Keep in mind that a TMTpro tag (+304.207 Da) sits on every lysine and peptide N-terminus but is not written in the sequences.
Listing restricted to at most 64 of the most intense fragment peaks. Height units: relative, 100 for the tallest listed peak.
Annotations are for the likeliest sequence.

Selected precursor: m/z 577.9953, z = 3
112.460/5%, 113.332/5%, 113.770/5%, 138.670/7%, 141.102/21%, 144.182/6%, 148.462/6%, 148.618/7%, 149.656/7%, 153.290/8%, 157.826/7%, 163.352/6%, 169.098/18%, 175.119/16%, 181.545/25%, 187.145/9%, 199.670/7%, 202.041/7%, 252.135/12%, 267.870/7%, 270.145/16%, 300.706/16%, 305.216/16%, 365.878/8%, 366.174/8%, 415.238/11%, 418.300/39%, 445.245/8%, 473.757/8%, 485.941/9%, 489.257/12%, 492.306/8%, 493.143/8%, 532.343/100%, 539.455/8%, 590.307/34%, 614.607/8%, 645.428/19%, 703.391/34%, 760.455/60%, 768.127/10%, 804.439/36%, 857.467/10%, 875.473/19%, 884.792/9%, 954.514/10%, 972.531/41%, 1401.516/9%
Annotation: y1 (175.12) | y3 (489.26) | y4 (590.31) | y5 (703.39) | y6 (804.44) | y7 (875.47) | y8 (972.53) | b1 (418.30) | b2 (532.34) | b3 (645.43) | b4 (760.46) | y7-18 (857.47) | y8-18 (954.51) | internal PA-28 (141.10) | internal PA (169.10) | internal PAT-18 (252.14) | internal PAT (270.15) | cleaved tag (305.22)
Suggested sequence: LNIDPATITWQR
ID confidence: firm, 99%
Calculated mass: 1730.9640 Da | Share of listed intensity explained: 67% | From protein: Monofunctional C1-tetrahydrofolate synthase, mitochondrial (Mthfd1l, Q3V3R1)

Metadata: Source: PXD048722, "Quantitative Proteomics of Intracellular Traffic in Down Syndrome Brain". Source organism: Mus musculus. Sample details: strain: Ts65Dn x B6C3F1 offspring; material: cerebral cortex synaptic fraction; extract: Triton-insoluble synaptic fraction. Digestion: trypsin. Acquired on Orbitrap Fusion.